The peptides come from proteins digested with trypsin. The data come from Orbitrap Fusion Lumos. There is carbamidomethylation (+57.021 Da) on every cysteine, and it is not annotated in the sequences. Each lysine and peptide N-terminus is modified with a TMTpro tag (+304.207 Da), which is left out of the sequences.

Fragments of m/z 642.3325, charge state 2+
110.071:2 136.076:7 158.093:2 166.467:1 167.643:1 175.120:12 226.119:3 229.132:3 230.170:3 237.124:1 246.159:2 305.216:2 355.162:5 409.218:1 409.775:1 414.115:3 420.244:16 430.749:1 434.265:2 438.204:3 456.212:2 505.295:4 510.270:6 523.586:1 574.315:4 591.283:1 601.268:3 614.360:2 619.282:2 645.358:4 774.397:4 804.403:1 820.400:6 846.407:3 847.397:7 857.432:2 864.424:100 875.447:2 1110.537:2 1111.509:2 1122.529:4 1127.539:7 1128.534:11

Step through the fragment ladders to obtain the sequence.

Converting the precursor at m/z 642.3325 (2+) to neutral mass gives 1282.650 Da.

y ladder, starting at 19.018 for water plus a proton, read from the C-terminus:
y1 175.120: +156.102 = R
y2 246.159: +71.039 = A
y3 409.218: +163.059 = Y
y4 510.270: +101.052 = T
y ion 864.424: +354.154 = a gap, not read here
MH+ exceeds the last y ion by 419.23, corresponding to D with the terminal +304.21

Starting from a proton (1.007), the b series reads from the N-terminus:
b1 420.244: +419.237 = D with the terminal +304.21
b3 574.315: +154.071 = maybe G + P; order not shown
b4 645.358: +71.043 = A
b5 774.397: +129.039 = E
b6 875.447: +101.050 = T
Remaining mass between the last b ion and MH+ - H2O: 390.20 = a gap, not read here

Putting the steps together: D{154.071}AETYAR. This is not a full sequence.

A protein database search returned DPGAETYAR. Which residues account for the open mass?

- PG: calculated 154.074, observed 154.071
Calculated mass 1282.648 Da; observed 1282.650 Da.

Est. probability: 0.99
Ions assigned: 175.120 [y1], 246.159 [y2], 409.218 [y3], 510.270 [y4], 864.424 [y8], 420.244 [b1], 574.315 [b3], 645.358 [b4], 774.397 [b5], 875.447 [b6], 158.093 [y1-NH3], 229.132 [y2-NH3], 846.407 [y8-H2O], 847.397 [y8-NH3], 857.432 [b6-H2O], 226.119 [internal-PGA], 355.162 [internal-PGAE], 456.212 [internal-PGAET], 136.076 [imm(Y)], 305.216 [cleaved tag]